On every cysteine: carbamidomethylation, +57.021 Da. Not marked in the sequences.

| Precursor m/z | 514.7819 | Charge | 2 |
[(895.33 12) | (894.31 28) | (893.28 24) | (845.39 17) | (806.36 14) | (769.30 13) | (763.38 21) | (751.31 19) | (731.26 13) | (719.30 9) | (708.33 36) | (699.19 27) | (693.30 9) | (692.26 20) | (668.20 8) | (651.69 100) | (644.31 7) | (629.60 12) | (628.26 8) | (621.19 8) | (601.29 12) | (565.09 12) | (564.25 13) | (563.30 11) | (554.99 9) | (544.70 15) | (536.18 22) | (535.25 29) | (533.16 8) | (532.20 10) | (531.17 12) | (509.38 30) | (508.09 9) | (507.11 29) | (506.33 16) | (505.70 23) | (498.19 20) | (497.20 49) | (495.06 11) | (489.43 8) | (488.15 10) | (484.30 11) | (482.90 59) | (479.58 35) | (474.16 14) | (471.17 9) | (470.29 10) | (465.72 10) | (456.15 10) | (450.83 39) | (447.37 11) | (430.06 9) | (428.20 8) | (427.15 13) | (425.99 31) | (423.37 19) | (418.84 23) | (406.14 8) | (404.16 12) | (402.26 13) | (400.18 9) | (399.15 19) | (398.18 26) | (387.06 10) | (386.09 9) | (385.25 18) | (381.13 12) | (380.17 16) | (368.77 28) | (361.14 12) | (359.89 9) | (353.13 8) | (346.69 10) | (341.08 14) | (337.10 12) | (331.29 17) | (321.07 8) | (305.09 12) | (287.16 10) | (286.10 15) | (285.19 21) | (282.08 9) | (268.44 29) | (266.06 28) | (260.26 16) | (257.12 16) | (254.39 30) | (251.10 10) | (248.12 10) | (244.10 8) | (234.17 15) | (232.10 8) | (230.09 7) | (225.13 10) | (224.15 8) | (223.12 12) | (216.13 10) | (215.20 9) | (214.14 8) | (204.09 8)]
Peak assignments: b3-H2O = 248.12 | y2 = 260.26 | b3 = 266.06 | b4 = 337.10 | y3 = 361.14 | y8++ = 450.83 | y4 = 474.16 | y9++ = 479.58 | precursor-H2O++ = 505.70 | b7 = 668.20 | y6 = 692.26 | y6 13C = 693.30 | b8-H2O = 751.31 | y7 = 763.38 | b8 = 769.30
Leading candidate: AGHAM[Oxidation]ALTIK (fair); alternatively AGHSMALTIK (speculative)
The fragments do not clearly separate these candidates.

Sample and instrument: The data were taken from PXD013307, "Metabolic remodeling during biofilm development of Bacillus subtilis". The analysed material came from Bacillus subtilis subsp. subtilis NCIB 3610 = ATCC 6051 = DSM 10. Recorded for this sample: strain: NCIB 3610; material: pellicle biofilm cells; time: 32 h. Proteins were subjected to digestion with trypsin. Fragmented using HCD. The fragment scans are low resolution (about ±0.5 m/z).